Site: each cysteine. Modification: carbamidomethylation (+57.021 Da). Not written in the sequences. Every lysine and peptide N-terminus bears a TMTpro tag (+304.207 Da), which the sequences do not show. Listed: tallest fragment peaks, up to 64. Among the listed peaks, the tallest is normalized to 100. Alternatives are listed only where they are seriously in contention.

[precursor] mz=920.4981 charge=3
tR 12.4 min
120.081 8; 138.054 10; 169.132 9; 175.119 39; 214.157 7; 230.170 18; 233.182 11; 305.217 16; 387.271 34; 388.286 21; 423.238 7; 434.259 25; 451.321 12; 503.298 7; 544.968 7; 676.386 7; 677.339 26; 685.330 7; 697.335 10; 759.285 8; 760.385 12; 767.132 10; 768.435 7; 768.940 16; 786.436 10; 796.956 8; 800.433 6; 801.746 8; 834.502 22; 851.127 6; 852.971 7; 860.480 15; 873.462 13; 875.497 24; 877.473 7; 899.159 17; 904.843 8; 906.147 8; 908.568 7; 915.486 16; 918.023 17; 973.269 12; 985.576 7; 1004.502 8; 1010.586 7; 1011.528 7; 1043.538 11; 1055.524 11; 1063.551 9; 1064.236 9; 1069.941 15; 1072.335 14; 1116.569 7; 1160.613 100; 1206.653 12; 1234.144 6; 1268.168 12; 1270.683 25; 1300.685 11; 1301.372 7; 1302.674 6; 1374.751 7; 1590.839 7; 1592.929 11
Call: EGADM[Oxidation]LMVKPGMPYLDIVR
Confidence in the match: tentative, 55%
Next best: EGADMLM[Oxidation]VKPGMPYLDIVR (tentative, 45%)
The site of the modification is ambiguous.
From protein: Delta-aminolevulinic acid dehydratase (ALAD, P13716)
Taxon: Homo sapiens
Matched peaks (first sequence):
y1 175.119
y3 387.271
b1 434.259
b4 677.339
y11++ 796.956
b9++ 800.433
b6-CH4SO 873.462
y7 875.497
b11++ 877.473
p-CH4SO+++ 899.159
b7-CH4SO 1004.502
y9 1063.551
y10 1160.613
y11 1592.929

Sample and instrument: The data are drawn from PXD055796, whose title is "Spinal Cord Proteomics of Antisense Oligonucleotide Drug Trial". The biological source of the sample is Homo sapiens. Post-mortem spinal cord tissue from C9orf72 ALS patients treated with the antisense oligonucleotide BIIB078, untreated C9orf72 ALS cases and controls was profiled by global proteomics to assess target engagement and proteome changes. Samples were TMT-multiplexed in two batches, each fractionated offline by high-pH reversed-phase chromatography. Recorded for this sample: run type: fraction series; material: spinal cord tissue; extract: high-pH reversed-phase peptide fraction; fraction: 06. The protease here was trypsin. Run on Orbitrap Astral, fragmented with HCD.